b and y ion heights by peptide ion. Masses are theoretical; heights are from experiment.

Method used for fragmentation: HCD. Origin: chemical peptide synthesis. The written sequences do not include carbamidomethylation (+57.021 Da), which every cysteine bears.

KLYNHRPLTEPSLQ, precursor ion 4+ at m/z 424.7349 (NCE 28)
147.076 <54.7%> <y1>
242.186 <1.7%> <b2>
260.160 <4.5%> <y2>
375.217 <1.0%> <b9(3+)>
405.250 <0.7%> <b3>
406.730 <1.6%> <b6(2+)>
418.231 <12.0%> <b10(3+)>
444.245 <1.8%> <y4>
450.582 <12.8%> <b11(3+)>
479.593 <6.1%> <b12(3+)>
511.798 <3.0%> <b8(2+)>
517.288 <0.8%> <b13(3+)>
562.322 <6.2%> <b9(2+)>
626.844 <100.0%> <b10(2+)>
646.341 <1.9%> <y11(2+)>
656.352 <1.0%> <b5>
675.370 <6.9%> <b11(2+)>
718.886 <70.9%> <b12(2+)>
775.428 <1.3%> <b13(2+)>
812.453 <1.5%> <b6>

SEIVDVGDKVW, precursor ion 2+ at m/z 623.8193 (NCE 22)
205.097 <70.4%> <y1>
217.082 <42.8%> <b2>
304.166 <6.9%> <y2>
330.166 <59.0%> <b3>
429.234 <24.2%> <b4>
432.261 <2.0%> <y3>
472.240 <3.2%> <b9(2+)>
515.782 <15.5%> <y9(2+)>
521.774 <4.3%> <b10(2+)>
544.261 <21.0%> <b5>
547.287 <7.6%> <y4>
604.309 <53.0%> <y5>
643.330 <20.5%> <b6>
700.351 <3.5%> <b7>
703.377 <21.7%> <y6>
815.378 <4.0%> <b8>
818.404 <75.4%> <y7>
917.473 <61.8%> <y8>
943.473 <20.2%> <b9>
1030.557 <21.4%> <y9>
1042.542 <100.0%> <b10>

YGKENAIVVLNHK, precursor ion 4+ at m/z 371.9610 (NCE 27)
147.113 <9.7%> <y1>
256.153 <8.3%> <y4(2+)>
284.172 <31.2%> <y2>
305.687 <17.6%> <y5(2+)>
332.158 <6.7%> <b6(2+)>
355.221 <24.2%> <y6(2+)>
388.701 <6.3%> <b7(2+)>
398.215 <46.7%> <y3>
411.763 <4.9%> <y7(2+)>
441.258 <9.9%> <y12(3+)>
478.230 <6.3%> <b4>
511.299 <100.0%> <y4>
592.273 <2.2%> <b5>
610.367 <91.7%> <y5>
663.310 <46.3%> <b6>
709.436 <50.1%> <y6>
776.394 <29.1%> <b7>
822.520 <2.8%> <y7>
875.462 <13.8%> <b8>

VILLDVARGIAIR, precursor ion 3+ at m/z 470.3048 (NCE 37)
175.119 <21.3%> <y1>
213.160 <14.5%> <b2>
288.203 <0.9%> <y2>
326.244 <1.1%> <b3>
359.240 <2.1%> <y3>
378.746 <2.1%> <y7(2+)>
428.280 <42.3%> <y8(2+)>
472.324 <0.9%> <y4>
485.793 <14.7%> <y9(2+)>
529.346 <9.2%> <y5>
542.335 <27.0%> <y10(2+)>
554.355 <0.1%> <b5>
598.877 <100.0%> <y11(2+)>
655.419 <15.8%> <y12(2+)>
685.447 <0.2%> <y6>
756.484 <0.2%> <y7>
855.552 <0.2%> <y8>
970.579 <0.4%> <y9>

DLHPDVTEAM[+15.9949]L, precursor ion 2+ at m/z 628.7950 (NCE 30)
132.102 <11.9%> <y1>
279.137 <47.4%> <y2>
350.174 <11.8%> <y3>
366.177 <50.9%> <b3>
389.690 <1.9%> <b7(2+)>
454.211 <17.8%> <b8(2+)>
489.730 <29.6%> <b9(2+)>
563.248 <5.2%> <b10(2+)>
578.257 <7.5%> <b5>
580.265 <2.2%> <y5>
677.325 <21.3%> <b6>
778.373 <14.2%> <b7>
891.413 <2.9%> <y8>
907.416 <68.9%> <b8>
978.453 <100.0%> <b9>
1125.488 <20.6%> <b10>